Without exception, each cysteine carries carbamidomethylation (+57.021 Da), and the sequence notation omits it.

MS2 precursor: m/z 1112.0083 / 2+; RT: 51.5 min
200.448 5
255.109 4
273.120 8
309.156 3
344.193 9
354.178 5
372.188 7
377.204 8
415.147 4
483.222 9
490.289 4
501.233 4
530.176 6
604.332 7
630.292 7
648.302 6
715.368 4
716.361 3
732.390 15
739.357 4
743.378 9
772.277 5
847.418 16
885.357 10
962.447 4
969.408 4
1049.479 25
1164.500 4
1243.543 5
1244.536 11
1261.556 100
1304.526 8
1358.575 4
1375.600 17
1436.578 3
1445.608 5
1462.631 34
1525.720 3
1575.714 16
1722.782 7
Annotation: 377.204 = y3 +TEK, 490.289 = y4 +L, 604.332 = y5 +N, 732.390 = y6 +Q, 847.418 = y7 +D, 1049.479 = y9 +SN[Deamidated], 1164.500 = y10 +D, 1375.600 = y12 +NP, 1462.631 = y13 +S, 1575.714 = y14 +L, 1722.782 = y15 +F, 273.120 = b4, 372.188 = b5 +V, 501.233 = b6 +E, 648.302 = b7 +F, 715.368 = y6-NH3, 1445.608 = y13-NH3, 255.109 = b4-H2O, 354.178 = b5-H2O, 483.222 = b6-H2O, 630.292 = b7-H2O, 743.378 = b8-H2O, 1244.536 = b13-NH3, 344.193 = a5, 415.147 = int. PDSN[Deamidated], 530.176 = int. PDSN[Deamidated]D
Rank 1: SAGGVEFLSNPDSN[Deamidated]DQNLTEK 98%
PTMs: deamidation on N14
Precursor mass error: +2.0 ppm
Intensity explained: 61%
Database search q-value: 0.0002

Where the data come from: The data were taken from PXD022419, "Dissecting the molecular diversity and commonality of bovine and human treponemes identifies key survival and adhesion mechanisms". Recorded for this sample: organism: Treponema phagedenis; material: cell pellet. Protein cleavage by trypsin. Instrument of acquisition: Q Exactive.